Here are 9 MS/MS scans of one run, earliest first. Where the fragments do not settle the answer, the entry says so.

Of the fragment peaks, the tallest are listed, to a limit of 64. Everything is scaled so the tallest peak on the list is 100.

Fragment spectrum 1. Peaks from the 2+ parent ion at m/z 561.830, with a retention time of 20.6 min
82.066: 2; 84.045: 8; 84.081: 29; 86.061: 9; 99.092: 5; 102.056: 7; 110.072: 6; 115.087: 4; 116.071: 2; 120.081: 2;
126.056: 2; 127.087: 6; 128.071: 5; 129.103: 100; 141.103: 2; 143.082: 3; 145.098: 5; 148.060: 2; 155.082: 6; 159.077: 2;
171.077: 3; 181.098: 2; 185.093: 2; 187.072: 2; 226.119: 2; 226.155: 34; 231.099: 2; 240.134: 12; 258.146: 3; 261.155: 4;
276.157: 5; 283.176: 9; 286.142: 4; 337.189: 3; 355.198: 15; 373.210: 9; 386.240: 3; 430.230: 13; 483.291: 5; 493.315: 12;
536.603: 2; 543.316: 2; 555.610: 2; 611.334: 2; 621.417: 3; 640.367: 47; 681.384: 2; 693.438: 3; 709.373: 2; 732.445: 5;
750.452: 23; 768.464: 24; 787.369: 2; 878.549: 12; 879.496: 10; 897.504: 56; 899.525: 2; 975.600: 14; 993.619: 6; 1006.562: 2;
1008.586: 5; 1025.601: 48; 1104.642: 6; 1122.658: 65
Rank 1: PKEKPLGPKE (confidence 0.99)
Bond coverage: 9 of 9 | From protein: Enamelin (ENAM, Q9NRM1) | Observed mass: 1121.645 Da | Order not shown by the fragments: none
Fragment ions: imm E-H2O = 84.045; imm K-NH3 = 84.081; imm E = 102.056; int GP-CO = 127.087; y1 = 148.060; int GP = 155.082; b2 = 226.155; y2-H2O = 258.146; y2 = 276.157; int GPK = 283.176; b3-H2O = 337.189; b3 = 355.198; y3 = 373.210; int KEK = 386.240; y4 = 430.230; b4 = 483.291; int PLGPK = 493.315; y5 = 543.316; y6 = 640.367; b7-H2O = 732.445; b7 = 750.452; y7 = 768.464; y8-H2O = 879.496; y8 = 897.504; b9 = 975.600; y9 = 1025.601; precursor = 1122.658

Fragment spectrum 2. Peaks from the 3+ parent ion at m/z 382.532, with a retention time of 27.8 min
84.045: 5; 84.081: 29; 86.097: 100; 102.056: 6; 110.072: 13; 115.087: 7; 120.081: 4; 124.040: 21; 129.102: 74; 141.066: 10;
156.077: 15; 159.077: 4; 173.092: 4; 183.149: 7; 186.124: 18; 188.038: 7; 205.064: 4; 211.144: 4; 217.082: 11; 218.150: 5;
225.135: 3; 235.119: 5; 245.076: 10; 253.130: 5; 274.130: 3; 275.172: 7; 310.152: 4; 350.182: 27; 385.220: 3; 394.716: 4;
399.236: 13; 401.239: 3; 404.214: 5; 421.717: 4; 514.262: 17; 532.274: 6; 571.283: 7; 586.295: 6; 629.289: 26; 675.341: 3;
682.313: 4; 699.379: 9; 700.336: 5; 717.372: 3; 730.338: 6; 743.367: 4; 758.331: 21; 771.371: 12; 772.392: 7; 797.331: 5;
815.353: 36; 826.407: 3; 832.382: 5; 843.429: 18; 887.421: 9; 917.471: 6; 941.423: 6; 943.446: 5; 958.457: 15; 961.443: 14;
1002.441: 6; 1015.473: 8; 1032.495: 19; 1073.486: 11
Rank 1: LDELRDEGKA (confidence 0.99)
Bond coverage: 7 of 9 | From protein: Albumin (ALB, P02768) | Observed mass: 1144.574 Da | Order not shown by the fragments: R5-D6, K9-A10
Fragment ions: imm E-H2O = 84.045; imm K-NH3 = 84.081; imm L/I = 86.097; imm E = 102.056; y2 = 218.150; y3 = 275.172; int LRD = 385.220; y7++ = 394.716; int ELR = 399.236; y4 = 404.214; int DELR = 514.262; y6 = 675.341; y8 = 917.471; y9-NH3 = 1015.473; y9 = 1032.495

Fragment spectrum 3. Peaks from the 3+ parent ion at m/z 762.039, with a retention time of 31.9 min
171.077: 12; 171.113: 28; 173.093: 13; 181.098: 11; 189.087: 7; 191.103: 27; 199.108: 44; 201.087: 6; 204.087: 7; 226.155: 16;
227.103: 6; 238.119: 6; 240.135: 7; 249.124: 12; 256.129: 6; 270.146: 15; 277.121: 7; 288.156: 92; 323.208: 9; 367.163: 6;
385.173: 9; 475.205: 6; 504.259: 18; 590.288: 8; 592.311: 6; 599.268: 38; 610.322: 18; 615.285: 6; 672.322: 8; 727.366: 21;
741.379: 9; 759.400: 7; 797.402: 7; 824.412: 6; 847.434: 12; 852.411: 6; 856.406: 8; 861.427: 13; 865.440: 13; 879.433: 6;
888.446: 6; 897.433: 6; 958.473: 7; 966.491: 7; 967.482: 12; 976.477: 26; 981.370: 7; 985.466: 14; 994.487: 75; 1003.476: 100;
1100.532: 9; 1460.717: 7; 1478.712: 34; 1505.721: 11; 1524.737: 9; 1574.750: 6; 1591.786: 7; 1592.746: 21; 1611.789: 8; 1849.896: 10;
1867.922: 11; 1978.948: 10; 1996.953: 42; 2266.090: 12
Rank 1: FEKPKEEDPPKAESPGTEPTA (confidence 0.90)
Bond coverage: 9 of 20 | From protein: Enamelin (ENAM, Q9NRM1) | Observed mass: 2283.095 Da | Order not shown by the fragments: F1-E2, K3-E6, P10-S14, P15-T17, T20-A21
Fragment ions: y2-H2O = 173.093; y2 = 191.103; int PGT-H2O = 238.119; a2 = 249.124; int PGT = 256.129; y3-H2O = 270.146; b2 = 277.121; y3 = 288.156; int PPK = 323.208; int AESP = 385.173; b10-H2O++ = 590.288; int PKEED = 599.268; int PPKAES = 610.322; y7 = 672.322; b6 = 759.400; b7 = 888.446; b8-H2O = 985.466; b8 = 1003.476; b9 = 1100.532; b17-H2O = 1849.896; b17 = 1867.922; b18-H2O = 1978.948; b18 = 1996.953

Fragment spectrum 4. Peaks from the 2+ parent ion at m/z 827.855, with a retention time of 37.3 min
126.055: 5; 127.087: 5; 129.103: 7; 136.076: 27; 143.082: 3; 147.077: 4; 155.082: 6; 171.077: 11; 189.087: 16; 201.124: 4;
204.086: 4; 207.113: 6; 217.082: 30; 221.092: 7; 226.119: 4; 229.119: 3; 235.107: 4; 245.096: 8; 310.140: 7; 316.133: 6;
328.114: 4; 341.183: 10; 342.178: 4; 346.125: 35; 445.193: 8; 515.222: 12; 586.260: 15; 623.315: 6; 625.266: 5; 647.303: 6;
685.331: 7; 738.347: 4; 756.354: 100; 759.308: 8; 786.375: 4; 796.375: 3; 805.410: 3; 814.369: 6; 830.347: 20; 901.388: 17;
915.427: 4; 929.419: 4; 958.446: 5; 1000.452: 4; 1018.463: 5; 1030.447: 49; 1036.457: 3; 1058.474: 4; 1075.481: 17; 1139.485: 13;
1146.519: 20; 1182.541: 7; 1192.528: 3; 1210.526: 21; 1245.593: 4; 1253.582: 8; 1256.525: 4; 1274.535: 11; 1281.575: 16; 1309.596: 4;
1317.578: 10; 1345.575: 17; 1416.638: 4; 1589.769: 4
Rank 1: SEEVAGGREDPM(+15.99)AYGA (confidence 0.99)
Bond coverage: 10 of 15 | From protein: Ameloblastin (AMBN, Q9NP70) | Observed mass: 1653.695 Da | Order not shown by the fragments: S1-E2, G6-R8, P11-M12, G15-A16
Fragment ions: imm Y = 136.076; y2 = 147.077; a2 = 189.087; b2 = 217.082; y3 = 310.140; int PM(+15.99)A = 316.133; b3-H2O = 328.114; b3 = 346.125; b4 = 445.193; y6 = 625.266; b8 = 786.375; b9 = 915.427; y10-CH4SO = 1018.463; b10 = 1030.447; y11-CH4SO = 1075.481; y11 = 1139.485; y12-CH4SO = 1146.519; y12 = 1210.526; y13-CH4SO = 1245.593; b12-H2O = 1256.525; b12 = 1274.535; b13-CH4SO = 1281.575; y13 = 1309.596; a13 = 1317.578; b13 = 1345.575

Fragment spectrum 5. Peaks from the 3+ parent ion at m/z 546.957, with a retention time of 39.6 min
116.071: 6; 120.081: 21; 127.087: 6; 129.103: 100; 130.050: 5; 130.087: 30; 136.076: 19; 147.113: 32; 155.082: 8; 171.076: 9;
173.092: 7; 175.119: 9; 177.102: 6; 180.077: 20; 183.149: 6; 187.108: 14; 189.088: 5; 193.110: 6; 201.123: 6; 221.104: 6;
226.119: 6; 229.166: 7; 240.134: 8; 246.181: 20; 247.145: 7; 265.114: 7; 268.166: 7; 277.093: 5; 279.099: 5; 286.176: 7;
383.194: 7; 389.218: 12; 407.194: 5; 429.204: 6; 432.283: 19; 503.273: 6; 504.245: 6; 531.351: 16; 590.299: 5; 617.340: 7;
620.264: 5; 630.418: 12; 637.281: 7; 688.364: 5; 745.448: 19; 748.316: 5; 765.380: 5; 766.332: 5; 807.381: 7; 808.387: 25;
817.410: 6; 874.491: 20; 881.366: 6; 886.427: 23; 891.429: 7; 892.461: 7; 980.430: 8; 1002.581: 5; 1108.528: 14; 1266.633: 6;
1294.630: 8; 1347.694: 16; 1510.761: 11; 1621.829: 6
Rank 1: KYDTEKEDVVSVVK (confidence 0.99)
Bond coverage: 12 of 13 | From protein: Matrix metalloproteinase-20 (MMP20, O60882) | Observed mass: 1637.849 Da | Order not shown by the fragments: T4-E5
Fragment ions: y1-H2O = 129.103; y1-NH3 = 130.087; imm Y = 136.076; y1 = 147.113; y2 = 246.181; int VVS-H2O = 268.166; int VVS = 286.176; b6++ = 383.194; b3 = 407.194; y4 = 432.283; y5 = 531.351; b5-NH3 = 620.264; y6 = 630.418; b5 = 637.281; y7 = 745.448; b6 = 765.380; y8 = 874.491; y9 = 1002.581; b9 = 1108.528; b11 = 1294.630; y12 = 1347.694; y13 = 1510.761

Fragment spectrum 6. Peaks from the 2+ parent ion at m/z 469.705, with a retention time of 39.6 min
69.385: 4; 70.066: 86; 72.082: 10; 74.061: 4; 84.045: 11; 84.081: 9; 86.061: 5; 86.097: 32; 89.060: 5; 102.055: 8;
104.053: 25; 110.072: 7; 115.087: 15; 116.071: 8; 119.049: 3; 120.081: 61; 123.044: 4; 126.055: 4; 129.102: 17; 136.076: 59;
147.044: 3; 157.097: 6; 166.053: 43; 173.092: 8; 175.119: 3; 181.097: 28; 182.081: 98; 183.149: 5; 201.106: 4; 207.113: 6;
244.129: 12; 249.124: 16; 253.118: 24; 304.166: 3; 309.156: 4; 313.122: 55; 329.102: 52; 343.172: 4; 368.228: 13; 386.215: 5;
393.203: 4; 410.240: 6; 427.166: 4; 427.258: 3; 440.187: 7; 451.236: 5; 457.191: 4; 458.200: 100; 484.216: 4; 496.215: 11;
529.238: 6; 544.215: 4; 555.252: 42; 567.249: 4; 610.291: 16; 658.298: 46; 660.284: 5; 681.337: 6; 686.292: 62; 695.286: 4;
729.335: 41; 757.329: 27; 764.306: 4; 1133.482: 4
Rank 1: GREDPMAY (confidence 0.95)
Bond coverage: 5 of 7 | From protein: Ameloblastin (AMBN, Q9NP70) | Observed mass: 937.395 Da | Order not shown by the fragments: G1-E3
Fragment ions: imm P = 70.066; imm E-H2O = 84.045; imm E = 102.055; imm M = 104.053; imm Y = 136.076; y1 = 182.081; y2 = 253.118; b3 = 343.172; b4-H2O = 440.187; b4 = 458.200; b5 = 555.252; a6 = 658.298; b6 = 686.292; a7 = 729.335; b7 = 757.329

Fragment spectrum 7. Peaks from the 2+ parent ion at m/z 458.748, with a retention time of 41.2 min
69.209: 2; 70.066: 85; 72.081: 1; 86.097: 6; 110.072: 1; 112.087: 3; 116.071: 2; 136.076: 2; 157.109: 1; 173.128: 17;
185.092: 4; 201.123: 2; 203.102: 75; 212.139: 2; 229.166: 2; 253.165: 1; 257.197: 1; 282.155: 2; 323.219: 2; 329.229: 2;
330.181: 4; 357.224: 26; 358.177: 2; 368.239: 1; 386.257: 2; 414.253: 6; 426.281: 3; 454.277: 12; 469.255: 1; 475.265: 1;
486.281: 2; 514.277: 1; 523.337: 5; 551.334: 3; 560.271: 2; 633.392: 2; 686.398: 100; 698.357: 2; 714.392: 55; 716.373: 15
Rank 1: SIRPPYPS (confidence 0.98)
Bond coverage: 5 of 7 | From protein: Amelogenin, X isoform (AMELX, Q99217) | Observed mass: 915.481 Da | Order not shown by the fragments: S1-I2, P7-S8
Fragment ions: imm P = 70.066; imm L/I = 86.097; imm R-NH3 = 112.087; imm Y = 136.076; a2 = 173.128; y2-H2O = 185.092; b2 = 201.123; y2 = 203.102; a3 = 329.229; b3 = 357.224; int PPY = 358.177; a4 = 426.281; b4 = 454.277; int RPPY = 514.277; a5 = 523.337; b5 = 551.334; y5 = 560.271; a6 = 686.398; y6-H2O = 698.357; b6 = 714.392; y6 = 716.373

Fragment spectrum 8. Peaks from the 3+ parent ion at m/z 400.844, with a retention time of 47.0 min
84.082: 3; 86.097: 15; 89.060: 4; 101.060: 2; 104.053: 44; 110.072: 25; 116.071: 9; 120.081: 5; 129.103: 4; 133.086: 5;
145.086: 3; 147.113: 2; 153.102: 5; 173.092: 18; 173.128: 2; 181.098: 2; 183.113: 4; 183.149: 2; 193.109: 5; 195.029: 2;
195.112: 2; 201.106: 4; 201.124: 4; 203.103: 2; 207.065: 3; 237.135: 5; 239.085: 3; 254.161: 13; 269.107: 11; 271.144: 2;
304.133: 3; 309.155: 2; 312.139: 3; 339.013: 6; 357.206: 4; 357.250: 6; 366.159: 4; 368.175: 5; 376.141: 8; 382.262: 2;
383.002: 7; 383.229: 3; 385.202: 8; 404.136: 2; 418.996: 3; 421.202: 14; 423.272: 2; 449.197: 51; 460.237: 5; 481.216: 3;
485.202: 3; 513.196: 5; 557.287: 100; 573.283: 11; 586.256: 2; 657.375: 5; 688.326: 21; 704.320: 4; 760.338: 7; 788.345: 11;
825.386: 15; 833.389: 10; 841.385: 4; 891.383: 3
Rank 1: M(+15.99)PMHMPRMPG (confidence 0.60) / MPM(+15.99)HMPRMPG (confidence 0.40)
The site of the modification is ambiguous.
From protein: Enamelin (ENAM, Q9NRM1) | Observed mass: 1199.510 Da
Fragment ions under the best match: imm M = 104.053; imm H = 110.072; y2 = 173.092; b2-CH4SO = 181.098; int PR = 254.161; int MH = 269.107; y3 = 304.133; b3-CH4SO = 312.139; int PMH = 366.159; int MPR = 385.202; b7++ = 449.197; y4 = 460.237; a4 = 485.202; b4 = 513.196; y5 = 557.287; y6 = 688.326; y7 = 825.386; b7-CH4SO = 833.389

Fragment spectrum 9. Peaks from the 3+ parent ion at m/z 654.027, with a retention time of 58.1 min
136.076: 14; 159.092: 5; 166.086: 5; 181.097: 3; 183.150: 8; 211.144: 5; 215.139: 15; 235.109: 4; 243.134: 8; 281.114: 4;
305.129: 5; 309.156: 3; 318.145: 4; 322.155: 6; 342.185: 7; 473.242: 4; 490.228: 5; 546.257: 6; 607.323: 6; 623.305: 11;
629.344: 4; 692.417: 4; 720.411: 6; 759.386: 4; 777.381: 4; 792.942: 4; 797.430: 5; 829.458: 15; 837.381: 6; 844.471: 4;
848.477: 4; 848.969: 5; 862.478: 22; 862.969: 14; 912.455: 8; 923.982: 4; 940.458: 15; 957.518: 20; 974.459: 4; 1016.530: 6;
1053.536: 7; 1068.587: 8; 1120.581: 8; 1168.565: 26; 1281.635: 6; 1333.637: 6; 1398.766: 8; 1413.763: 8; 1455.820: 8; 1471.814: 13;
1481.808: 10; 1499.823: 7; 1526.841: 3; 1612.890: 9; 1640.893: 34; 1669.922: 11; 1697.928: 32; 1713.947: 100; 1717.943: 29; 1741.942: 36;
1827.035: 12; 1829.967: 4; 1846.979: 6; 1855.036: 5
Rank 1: LETMRQLGSLQRLNTLS (confidence 0.99)
Bond coverage: 10 of 16 | From protein: Ameloblastin (AMBN, Q9NP70) | Observed mass: 1959.059 Da | Order not shown by the fragments: T3-Q6, L7-S9, L10-Q11
Fragment ions: a2 = 215.139; b2 = 243.134; b11++ = 629.344; b6 = 759.386; b15-H2O++ = 862.478; b15-NH3++ = 862.969; b8-NH3 = 912.455; y16++ = 923.982; b9 = 1016.530; b12 = 1413.763; b13 = 1526.841; a14 = 1612.890; b14 = 1640.893; a15 = 1713.947; y15 = 1717.943; b15 = 1741.942; a16 = 1827.035; y16-NH3 = 1829.967; y16 = 1846.979; b16 = 1855.036

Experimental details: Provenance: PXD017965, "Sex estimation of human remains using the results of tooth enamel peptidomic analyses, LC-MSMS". This sample is of Homo sapiens origin. Recorded for this sample: material: tooth enamel (archaeological remains). Data were acquired on peptides that had not been treated with a protease. The measurements were made on Q Exactive.